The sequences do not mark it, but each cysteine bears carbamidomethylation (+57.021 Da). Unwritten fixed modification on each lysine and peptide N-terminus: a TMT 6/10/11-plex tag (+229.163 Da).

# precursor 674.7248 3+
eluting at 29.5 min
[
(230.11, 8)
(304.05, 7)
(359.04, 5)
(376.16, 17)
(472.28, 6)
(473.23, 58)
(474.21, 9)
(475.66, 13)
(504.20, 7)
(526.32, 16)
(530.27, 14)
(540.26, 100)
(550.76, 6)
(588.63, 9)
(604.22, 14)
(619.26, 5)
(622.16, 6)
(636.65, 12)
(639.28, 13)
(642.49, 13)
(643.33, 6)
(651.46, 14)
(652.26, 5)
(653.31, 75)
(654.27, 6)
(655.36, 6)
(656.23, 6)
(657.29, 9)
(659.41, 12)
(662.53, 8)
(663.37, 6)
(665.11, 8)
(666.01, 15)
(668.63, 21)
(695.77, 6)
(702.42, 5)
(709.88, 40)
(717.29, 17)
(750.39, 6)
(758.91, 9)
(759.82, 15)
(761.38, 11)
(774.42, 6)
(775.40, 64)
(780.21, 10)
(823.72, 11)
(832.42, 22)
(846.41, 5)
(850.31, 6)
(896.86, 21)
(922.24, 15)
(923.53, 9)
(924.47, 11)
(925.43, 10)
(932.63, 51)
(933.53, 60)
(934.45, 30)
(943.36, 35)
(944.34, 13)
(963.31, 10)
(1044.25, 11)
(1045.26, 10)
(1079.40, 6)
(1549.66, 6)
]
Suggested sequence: EFSKEPELMPK
Probability: 99%
Modified residues: only the fixed ones; Chemical formula: C84[13C]12H155N16[15N]3O25S; Calculated mass: 2021.1476 Da; Explained intensity: 51%; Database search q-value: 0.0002; Species: Homo sapiens; Observed mass: 2021.153 Da
Matched peaks:
b(1): 359.04
y(1): 376.16
y(6)²⁺: 472.28
y(2): 473.23
y(2) iso1: 474.21
b(4)²⁺: 475.66
b(5)²⁺: 540.26
b(6)²⁺: 588.63
y(3): 604.22
b(7)²⁺: 653.31
p-H2O³⁺: 668.63
b(8)²⁺: 709.88
y(4): 717.29
y(9)²⁺: 758.91
b(9)²⁺: 775.40
y(10)²⁺: 832.42
y(5): 846.41
y(6): 943.36
y(6) iso1: 944.34
b(5): 1079.40
b(9): 1549.66

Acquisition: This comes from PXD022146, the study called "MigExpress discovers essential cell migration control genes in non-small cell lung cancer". The analysed material came from Homo sapiens. Conditions of this sample: material: cultured cells (cell lysate); medium: RPMI with 10% FBS. The proteins were cleaved with trypsin. Spectra were recorded on Orbitrap Fusion Lumos using CID fragmentation. The fragment scans are low resolution (about ±0.5 m/z).